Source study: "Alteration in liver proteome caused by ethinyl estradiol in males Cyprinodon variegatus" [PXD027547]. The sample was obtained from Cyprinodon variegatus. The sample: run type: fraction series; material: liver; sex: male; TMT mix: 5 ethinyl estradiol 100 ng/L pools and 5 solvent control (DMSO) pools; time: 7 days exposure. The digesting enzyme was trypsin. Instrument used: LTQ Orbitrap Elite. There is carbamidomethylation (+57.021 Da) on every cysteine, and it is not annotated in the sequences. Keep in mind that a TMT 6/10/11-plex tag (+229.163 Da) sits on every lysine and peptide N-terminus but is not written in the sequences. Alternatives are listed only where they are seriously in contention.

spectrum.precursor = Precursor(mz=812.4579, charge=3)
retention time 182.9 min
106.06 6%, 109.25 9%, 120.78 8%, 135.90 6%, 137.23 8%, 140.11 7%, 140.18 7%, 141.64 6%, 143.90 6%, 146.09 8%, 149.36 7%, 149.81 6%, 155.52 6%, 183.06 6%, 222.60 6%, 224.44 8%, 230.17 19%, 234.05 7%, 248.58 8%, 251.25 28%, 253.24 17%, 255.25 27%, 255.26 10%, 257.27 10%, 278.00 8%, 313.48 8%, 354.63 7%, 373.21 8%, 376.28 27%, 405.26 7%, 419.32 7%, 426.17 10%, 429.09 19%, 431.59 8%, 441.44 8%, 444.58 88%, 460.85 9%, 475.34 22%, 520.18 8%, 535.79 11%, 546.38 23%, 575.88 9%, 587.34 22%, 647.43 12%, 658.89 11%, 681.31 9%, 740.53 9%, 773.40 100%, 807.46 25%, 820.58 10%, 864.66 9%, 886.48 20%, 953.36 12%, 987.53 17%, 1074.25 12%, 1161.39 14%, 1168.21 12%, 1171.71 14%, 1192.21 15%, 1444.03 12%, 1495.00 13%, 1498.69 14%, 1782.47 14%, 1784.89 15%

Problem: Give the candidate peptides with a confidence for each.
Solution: AQGTGELTTLLNSICTAVK [0.99]

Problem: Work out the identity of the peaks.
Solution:
230.17 → intact tag
376.28 → y1
475.34 → y2
546.38 → y3
587.34 → b4
647.43 → y4
773.40 → b6
807.46 → y5
886.48 → b7
987.53 → b8

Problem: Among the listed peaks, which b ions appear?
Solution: b4, b6, b7 and b8.

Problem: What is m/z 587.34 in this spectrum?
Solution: m/z 587.34: b4, the first 4 residues (AQGT), charge 1+.